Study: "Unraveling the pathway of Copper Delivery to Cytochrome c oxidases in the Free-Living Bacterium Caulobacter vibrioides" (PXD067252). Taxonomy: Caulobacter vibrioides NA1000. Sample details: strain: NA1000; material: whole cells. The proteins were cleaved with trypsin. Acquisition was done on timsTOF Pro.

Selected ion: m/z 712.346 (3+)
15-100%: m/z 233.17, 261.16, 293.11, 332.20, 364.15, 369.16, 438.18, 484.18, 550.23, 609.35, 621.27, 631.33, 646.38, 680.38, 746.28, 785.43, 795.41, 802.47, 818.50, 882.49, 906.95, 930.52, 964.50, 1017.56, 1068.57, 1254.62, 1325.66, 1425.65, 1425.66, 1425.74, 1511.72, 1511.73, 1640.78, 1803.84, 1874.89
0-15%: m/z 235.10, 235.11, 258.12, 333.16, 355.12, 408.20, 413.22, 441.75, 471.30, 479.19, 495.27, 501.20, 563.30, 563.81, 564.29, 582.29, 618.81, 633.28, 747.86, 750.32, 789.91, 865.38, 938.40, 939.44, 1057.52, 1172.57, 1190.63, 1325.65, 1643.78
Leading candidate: LFAYEWAEGGEPHIM(+15.99)AVAK
Match probability: 0.99
Molecular formula: C99H143N23O28S | Backbone bonds with an ion: 9 of 18 | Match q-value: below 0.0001 | Neutral mass: 2134.016 Da | Stretches of unproven order: L1-F2, G9-E11, H13-K19
Ion assignments: [(785.43, "y7"), (882.49, "y8"), (441.75, "y8++"), (563.30, "y11++"), (1254.62, "y12"), (1325.65, "y13"), (1511.73, "y14"), (1640.78, "y15"), (1803.84, "y16"), (1874.89, "y17"), (261.16, "b2"), (332.20, "b3"), (471.30, "y5-CH4SO"), (818.50, "y8-CH4SO"), (1190.63, "y12-CH4SO"), (618.81, "y12-H2O++"), (747.86, "y14-NH3++"), (865.38, "b15-H2O++"), (233.17, "a2"), (364.15, "int. AYE"), (479.19, "int. YEW"), (550.23, "int. AYEW")]
Probable second peptide in the scan: MLYSQGVSLDALK, charge 2, m/z 712.88; its peaks: y6 646.38, y8 802.47, y9 930.52, y10 1017.56